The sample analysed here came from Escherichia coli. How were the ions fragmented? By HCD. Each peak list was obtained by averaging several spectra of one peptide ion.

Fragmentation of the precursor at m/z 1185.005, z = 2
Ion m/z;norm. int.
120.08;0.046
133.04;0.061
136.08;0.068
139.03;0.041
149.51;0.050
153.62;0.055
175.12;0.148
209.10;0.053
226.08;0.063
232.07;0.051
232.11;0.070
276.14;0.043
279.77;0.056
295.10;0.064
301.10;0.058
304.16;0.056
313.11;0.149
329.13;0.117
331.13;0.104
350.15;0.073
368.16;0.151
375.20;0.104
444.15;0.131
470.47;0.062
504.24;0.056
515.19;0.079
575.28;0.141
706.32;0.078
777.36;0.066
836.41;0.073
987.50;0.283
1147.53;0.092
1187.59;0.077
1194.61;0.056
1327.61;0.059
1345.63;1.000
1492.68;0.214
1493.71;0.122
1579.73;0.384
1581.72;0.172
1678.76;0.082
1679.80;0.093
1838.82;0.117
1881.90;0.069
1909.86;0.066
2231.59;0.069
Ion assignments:
  175.12 y1
  304.16 y2
  375.20 y3
  504.24 y4
  575.28 y5
  706.32 y6
  777.36 y7
  987.50 y9
  1147.53 y10
  1345.63 y12
  1492.68 y13
  1579.73 y14
  1838.82 y16
  1909.86 y17
  226.08 b2
  313.11 b3
  1327.61 y12-H2O
  295.10 b3-H2O
  232.07 internal AC(cam)
  120.08 imm F
  133.04 imm C(cam)
Peptide call: E(pyro)NSM(ox)AC(cam)VSFPTC(cam)PLAMAEAER
Match probability: 99%
Calculated monoisotopic mass: 2367.9956 Da
Bonds covered: 16 of 20
Stretches of unproven order: E1-N2, C6-V7, P10-T11, P13-L14